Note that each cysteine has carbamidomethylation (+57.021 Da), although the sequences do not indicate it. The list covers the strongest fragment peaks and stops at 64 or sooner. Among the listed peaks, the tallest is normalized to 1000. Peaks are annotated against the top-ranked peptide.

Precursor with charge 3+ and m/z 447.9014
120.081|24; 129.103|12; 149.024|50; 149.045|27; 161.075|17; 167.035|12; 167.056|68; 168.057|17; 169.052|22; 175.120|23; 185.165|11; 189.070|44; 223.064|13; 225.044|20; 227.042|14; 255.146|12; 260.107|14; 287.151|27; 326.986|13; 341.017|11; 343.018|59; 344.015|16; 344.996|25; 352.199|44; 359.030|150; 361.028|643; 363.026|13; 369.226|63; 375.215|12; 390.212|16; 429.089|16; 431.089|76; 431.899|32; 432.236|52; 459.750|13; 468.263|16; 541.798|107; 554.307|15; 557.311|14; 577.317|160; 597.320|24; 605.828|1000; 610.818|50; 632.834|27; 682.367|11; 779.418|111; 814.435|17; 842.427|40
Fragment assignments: y1+ at 175.120 | y3+ at 369.226 | y5+ at 554.307 | y7+ at 682.367 | y8+ at 779.418 | y8++ at 390.212 | y9++ at 468.263 | y10++ at 541.798 | y11++ at 577.317 | y12++ at 605.828 | b2+ at 189.070 | b3+ at 260.107 | y2-NH3+ at 255.146 | y3-NH3+ at 352.199 | y9-NH3++ at 459.750 | y12-NH3++ at 597.320 | a2+ at 161.075 | internal-AFR at 375.215 | internal-GAFR at 432.236 | F immonium at 120.081
Suggested sequence: MGAFRPGAGQPPR [99%]
Modifications: none
Formula: C58H92N20O15S
Calculated monoisotopic mass: 1340.6772 Da
Precursor error: +3.9 ppm
Species: Homo sapiens

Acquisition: Organism: Homo sapiens. Fragmentation type: HCD.